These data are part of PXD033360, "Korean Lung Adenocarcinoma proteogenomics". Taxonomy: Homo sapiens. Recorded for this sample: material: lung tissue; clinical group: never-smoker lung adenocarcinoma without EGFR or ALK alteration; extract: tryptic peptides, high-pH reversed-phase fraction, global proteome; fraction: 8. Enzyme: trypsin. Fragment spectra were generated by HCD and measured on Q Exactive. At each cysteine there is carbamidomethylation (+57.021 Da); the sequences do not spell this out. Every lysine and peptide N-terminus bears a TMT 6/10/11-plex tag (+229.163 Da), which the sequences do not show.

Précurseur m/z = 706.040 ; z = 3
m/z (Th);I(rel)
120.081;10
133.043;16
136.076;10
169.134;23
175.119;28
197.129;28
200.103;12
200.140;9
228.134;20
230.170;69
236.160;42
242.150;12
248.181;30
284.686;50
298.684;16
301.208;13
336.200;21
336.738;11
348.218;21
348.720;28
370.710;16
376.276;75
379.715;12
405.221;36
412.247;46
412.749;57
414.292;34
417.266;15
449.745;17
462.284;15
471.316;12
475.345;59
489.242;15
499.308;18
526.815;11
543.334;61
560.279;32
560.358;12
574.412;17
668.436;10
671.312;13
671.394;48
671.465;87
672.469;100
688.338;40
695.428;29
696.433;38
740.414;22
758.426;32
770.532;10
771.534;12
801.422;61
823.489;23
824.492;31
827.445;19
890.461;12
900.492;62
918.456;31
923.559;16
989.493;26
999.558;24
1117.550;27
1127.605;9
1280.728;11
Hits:
1. ALEQSCAQVVLQAANER (confidence 99%)
Modified residues: only the fixed ones; Formula: C85[13C]4H151N26[15N]O30S; Calculated monoisotopic mass: 2115.0945 Da; Intensity explained: 37%; Backbone bonds with an ion: 14 of 16; Source protein: Fascin (FSCN1, Q16658); Position in protein: 255-271; Peptide ends: one end was not made by the enzyme
Interpreted peaks:
230.170	whole tag
900.492	y8
543.334	b3
801.422	y7
671.394	b4
688.338	y6
414.292	b2
758.426	b5
560.279	y5
918.456	b6
175.119	y1
1117.550	b8
989.493	b7
999.558	y9
740.414	b5-H2O
133.043	Imm-C(cam)
489.242	y4
671.312	y6-NH3
301.208	b1
890.461	a6